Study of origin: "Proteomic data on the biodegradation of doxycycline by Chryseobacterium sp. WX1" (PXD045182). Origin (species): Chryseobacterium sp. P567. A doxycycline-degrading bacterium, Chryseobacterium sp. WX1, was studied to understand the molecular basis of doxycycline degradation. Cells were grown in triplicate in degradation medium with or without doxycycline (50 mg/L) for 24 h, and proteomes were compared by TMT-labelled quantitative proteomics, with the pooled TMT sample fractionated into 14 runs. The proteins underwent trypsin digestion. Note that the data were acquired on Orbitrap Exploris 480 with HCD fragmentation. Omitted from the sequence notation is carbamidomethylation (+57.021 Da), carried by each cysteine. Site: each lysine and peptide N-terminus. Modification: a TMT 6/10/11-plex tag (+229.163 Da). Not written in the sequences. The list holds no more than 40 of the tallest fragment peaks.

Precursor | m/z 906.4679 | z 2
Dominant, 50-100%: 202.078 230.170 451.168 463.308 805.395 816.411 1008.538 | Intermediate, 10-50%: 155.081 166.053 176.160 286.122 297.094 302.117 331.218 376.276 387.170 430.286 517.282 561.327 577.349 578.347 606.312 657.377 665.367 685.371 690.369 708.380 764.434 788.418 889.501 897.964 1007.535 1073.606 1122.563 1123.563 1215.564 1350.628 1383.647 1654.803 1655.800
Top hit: TVMEN(+0.98)GWVSDSK
Conf.: almost certain, 99%
Next best: n/a
PTMs: deamidation on N5; Theoretical neutral mass: 1810.9177 Da; Precursor mass error: +2.0 ppm; Explained intensity: 43%; Protein match: Cell surface protein SprA (sprA, A0AAD1DWI7); Protein positions: 1964-1975; Neutral mass: 1810.921 Da; Residues whose order the peaks leave open: G6-W7, S9-D10
Ion assignments:
| m/z | ion |
|---|---|
| 230.17 | whole tag |
| 331.22 | b1 |
| 376.28 | y1 |
| 430.29 | b2 |
| 463.31 | y2 |
| 561.33 | b3 |
| 665.37 | y4 |
| 690.37 | b4 |
| 764.43 | y5 |
| 805.40 | b5 |
| 1007.54 | y7 |
| 1008.54 | y7+i |
| 1122.56 | y8 |